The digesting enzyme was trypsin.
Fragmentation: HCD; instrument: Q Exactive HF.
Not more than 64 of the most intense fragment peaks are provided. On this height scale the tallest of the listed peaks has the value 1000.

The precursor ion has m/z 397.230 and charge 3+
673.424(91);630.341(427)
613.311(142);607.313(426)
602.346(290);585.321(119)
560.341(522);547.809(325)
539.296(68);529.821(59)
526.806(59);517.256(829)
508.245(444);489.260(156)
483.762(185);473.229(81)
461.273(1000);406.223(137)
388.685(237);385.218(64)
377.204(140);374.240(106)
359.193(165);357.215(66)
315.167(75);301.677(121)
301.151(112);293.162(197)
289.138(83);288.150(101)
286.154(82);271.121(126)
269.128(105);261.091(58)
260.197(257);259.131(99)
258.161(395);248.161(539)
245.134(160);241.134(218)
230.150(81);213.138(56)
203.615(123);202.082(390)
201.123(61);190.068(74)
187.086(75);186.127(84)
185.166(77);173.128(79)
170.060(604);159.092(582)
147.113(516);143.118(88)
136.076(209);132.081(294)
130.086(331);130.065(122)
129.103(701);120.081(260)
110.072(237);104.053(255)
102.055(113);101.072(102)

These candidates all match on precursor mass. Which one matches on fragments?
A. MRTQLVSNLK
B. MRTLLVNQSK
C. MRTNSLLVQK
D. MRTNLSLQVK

A. Matching the b and y ions to the spectrum gives 11 for A, 3 for B, 4 for C and 4 for D.

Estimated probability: 99%
Fragment ions:
147.113,y_1
260.197,y_2
374.240,y_3
461.273,y_4
560.341,y_5
673.424,y_6
529.821,y_9(2+)
288.150,b_2
517.256,b_4
259.131,b_4(2+)
630.341,b_5
129.103,y_1-H2O
130.086,y_1-NH3
357.215,y_3-NH3
271.121,b_2-NH3
613.311,b_5-NH3
489.260,a_4
602.346,a_5
301.151,int(VSN)
315.167,int(SNL)
101.072,Imm-Q
104.053,Imm-M